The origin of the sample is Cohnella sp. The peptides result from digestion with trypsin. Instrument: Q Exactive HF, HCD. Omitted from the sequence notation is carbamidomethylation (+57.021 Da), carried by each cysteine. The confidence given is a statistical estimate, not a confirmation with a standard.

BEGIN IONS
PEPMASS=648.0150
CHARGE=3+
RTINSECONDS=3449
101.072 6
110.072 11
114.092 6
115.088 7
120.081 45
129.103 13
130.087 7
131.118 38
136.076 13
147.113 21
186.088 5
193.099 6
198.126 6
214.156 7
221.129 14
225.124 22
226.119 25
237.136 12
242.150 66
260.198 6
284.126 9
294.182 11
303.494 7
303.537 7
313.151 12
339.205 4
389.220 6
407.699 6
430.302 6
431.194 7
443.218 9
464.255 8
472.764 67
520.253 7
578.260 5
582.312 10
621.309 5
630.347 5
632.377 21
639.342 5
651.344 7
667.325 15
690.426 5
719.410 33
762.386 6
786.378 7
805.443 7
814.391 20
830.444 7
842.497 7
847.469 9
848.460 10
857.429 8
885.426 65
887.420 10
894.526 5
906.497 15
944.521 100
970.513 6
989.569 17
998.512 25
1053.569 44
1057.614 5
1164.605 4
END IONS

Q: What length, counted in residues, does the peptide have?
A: It contains 17 residues.

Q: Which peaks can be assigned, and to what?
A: 147.113 is y_1, 294.182 is y_2, 632.377 is y_5, 719.410 is y_6, 847.469 is y_7, 944.521 is y_8, 472.764 is y_8²⁺, 1057.614 is y_9, 237.136 is b_2, 520.253 is b_5, 667.325 is b_6, 814.391 is b_7, 407.699 is b_7²⁺, 885.426 is b_8, 443.218 is b_8²⁺, 998.512 is b_9, 129.103 is y_1-H2O, 130.087 is y_1-NH3, 830.444 is y_7-NH3, 464.255 is y_8-NH3²⁺, 857.429 is a_8, 970.513 is a_9, 198.126 is internal-PQ-CO, 226.119 is internal-PQ, 284.126 is internal-PGE, 313.151 is internal-PQS, 339.205 is internal-LPQ, 431.194 is internal-PGEF, 578.260 is internal-PGEFF, 651.344 is internal-PQSPQL, 101.072 is Q immonium, 110.072 is H immonium, 120.081 is F immonium

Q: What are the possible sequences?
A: VHPGEFFALPQSPQLFK
Chance of being right: 0.99
Other candidates: none close
Looks chimeric with: LQFTDLM(+15.99)GIIK (2+, m/z 647.86): 242.150 is b_2, 260.198 is y_2, 389.220 is b_3, 430.302 is y_4, 690.426 is y_6, 906.497 is y_8, 1053.569 is y_9